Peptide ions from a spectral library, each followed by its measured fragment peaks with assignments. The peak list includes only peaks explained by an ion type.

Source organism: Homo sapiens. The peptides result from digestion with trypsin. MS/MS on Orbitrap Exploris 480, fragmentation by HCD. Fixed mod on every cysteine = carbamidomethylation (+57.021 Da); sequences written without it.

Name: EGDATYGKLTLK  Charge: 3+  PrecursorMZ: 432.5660
* MZ = 129.102 | int = 60 | ann = y1-H2O
* MZ = 130.086 | int = 32 | ann = y1-NH3
* MZ = 136.075 | int = 52 | ann = Y immonium
* MZ = 145.097 | int = 13 | ann = AT-CO internal
* MZ = 147.113 | int = 56 | ann = y1
* MZ = 159.076 | int = 25 | ann = a2
* MZ = 169.060 | int = 71 | ann = b2-H2O
* MZ = 173.055 | int = 11 | ann = GD internal
* MZ = 173.091 | int = 13 | ann = AT internal
* MZ = 186.123 | int = 17 | ann = GK internal
* MZ = 187.071 | int = 20 | ann = b2
* MZ = 260.197 | int = 12 | ann = y2
* MZ = 284.087 | int = 65 | ann = b3-H2O
* MZ = 330.225 | int = 29 | ann = y6^2+
* MZ = 355.124 | int = 9 | ann = b4-H2O
* MZ = 361.245 | int = 22 | ann = y3
* MZ = 411.757 | int = 85 | ann = y7^2+
* MZ = 453.275 | int = 14 | ann = y8-H2O^2+
* MZ = 456.173 | int = 11 | ann = b5-H2O
* MZ = 462.280 | int = 86 | ann = y8^2+
* MZ = 474.326 | int = 25 | ann = y4
* MZ = 488.795 | int = 13 | ann = y9-H2O^2+
* MZ = 497.799 | int = 50 | ann = y9^2+
* MZ = 546.303 | int = 16 | ann = y10-H2O^2+
* MZ = 555.311 | int = 24 | ann = y10^2+
* MZ = 574.820 | int = 11 | ann = y11-H2O^2+
* MZ = 583.821 | int = 21 | ann = y11^2+
* MZ = 602.422 | int = 12 | ann = y5
* MZ = 659.443 | int = 100 | ann = y6
* MZ = 822.506 | int = 53 | ann = y7
* MZ = 923.552 | int = 15 | ann = y8
Probability: 99%